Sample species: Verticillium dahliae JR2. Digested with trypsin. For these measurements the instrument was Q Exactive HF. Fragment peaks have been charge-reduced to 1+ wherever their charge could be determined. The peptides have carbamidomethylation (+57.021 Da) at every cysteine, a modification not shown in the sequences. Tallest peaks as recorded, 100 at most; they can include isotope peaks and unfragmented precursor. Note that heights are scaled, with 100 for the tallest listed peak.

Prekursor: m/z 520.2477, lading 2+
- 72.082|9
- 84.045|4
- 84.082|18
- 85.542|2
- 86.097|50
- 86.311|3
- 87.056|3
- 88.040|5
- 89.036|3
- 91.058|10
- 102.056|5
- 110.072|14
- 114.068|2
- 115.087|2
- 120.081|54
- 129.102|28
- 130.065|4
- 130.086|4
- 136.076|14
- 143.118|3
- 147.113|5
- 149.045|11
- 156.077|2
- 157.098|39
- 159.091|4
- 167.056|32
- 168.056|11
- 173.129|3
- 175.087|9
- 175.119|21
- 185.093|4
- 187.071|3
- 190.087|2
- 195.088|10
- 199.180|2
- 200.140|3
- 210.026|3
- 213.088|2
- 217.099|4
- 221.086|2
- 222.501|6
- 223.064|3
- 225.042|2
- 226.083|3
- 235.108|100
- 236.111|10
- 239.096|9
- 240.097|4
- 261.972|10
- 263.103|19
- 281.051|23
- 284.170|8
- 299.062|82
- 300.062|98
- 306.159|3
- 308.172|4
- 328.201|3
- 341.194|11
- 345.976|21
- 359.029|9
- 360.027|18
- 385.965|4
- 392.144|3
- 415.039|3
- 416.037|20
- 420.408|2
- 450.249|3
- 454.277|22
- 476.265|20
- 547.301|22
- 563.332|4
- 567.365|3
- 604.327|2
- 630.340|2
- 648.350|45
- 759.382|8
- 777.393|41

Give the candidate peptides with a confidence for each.
1. DFETAMGLR - confident

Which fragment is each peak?
a2 235.108, immonium F 120.081, immonium L/I 86.097, y6 648.350, y7 777.393, y5 547.301, y1 175.119, y4 476.265, b2 263.103, a2 13C 236.111, y7-H2O 759.382, immonium E 102.056, a1 88.040, immonium E-H2O 84.045, b3 392.144, y3-NH3 328.201, y6-H2O 630.340

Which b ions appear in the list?
b2 and b3.

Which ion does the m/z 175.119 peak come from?
The identity of the m/z 175.119 peak is y1: the last residue (R), charge 1+.